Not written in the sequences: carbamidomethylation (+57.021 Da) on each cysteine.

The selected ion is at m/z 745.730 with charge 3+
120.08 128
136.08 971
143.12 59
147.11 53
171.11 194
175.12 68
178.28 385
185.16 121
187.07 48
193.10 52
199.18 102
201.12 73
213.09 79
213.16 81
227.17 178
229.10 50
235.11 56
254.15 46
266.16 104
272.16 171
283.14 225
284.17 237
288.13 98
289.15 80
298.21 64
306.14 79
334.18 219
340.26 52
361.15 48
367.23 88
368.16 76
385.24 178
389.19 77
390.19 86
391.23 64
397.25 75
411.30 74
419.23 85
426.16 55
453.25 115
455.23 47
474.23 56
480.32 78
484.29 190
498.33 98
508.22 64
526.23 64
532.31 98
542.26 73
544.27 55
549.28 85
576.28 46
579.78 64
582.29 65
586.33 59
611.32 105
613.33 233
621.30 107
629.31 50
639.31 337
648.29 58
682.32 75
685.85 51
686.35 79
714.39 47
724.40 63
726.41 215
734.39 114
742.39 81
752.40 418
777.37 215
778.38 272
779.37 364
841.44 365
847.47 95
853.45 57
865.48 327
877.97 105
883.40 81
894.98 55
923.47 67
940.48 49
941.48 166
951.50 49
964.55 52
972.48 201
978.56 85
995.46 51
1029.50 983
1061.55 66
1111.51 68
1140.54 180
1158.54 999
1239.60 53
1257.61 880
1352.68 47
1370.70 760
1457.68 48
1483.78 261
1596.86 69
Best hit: IGYFSALILVEGMDIESLHK
Est. probability: 0.99
Also possible: none found
Modifications: none | Calculated monoisotopic mass: 2234.1657 Da | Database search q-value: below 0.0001 | Protein's organism: Homo sapiens | Measured neutral mass: 2234.168 Da
Ion assignments: 147.11 is y1, 284.17 is y2, 397.25 is y3, 484.29 is y4, 613.33 is y5, 726.41 is y6, 841.44 is y7, 972.48 is y8, 1029.50 is y9, 1158.54 is y10, 579.78 is y10 2+, 1257.61 is y11, 629.31 is y11 2+, 1370.70 is y12, 685.85 is y12 2+, 1483.78 is y13, 742.39 is y13 2+, 1596.86 is y14, 877.97 is y16 2+, 951.50 is y17 2+, 1061.55 is y19 2+, 171.11 is b2, 334.18 is b3, 639.31 is b6, 752.40 is b7, 865.48 is b8, 978.56 is b9, 266.16 is y2-H2O, 1140.54 is y10-H2O, 1239.60 is y11-H2O, 1352.68 is y12-H2O, 621.30 is b6-H2O, 734.39 is b7-H2O, 847.47 is b8-H2O, 143.12 is a2, 611.32 is a6, 724.40 is a7, 185.16 is int LV-CO, 187.07 is int EG, 199.18 is int LI-CO, 201.12 is int SL, 213.16 is int LV, 227.17 is int LI, 235.11 is int FS, 254.15 is int SAL-H2O, 272.16 is int SAL, 288.13 is int FSA-H2O, 298.21 is int ALI, 306.14 is int FSA, 340.26 is int LIL, 368.16 is int GYF, 385.24 is int SALI, 411.30 is int ALIL, 419.23 is int FSAL, 120.08 is imm(F), 136.08 is imm(Y), 686.35 is y12 2+ isotope

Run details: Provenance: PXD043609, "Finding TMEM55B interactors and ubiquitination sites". The biological source of the sample is Homo sapiens. Sample details: strain: U2OS; material: cells; genotype: overexpression of TMEM55B-GFP; extract: GFP immunoprecipitation, gel bands. Protein cleavage by trypsin. MS instrument: Orbitrap Fusion Lumos | fragmentation: HCD.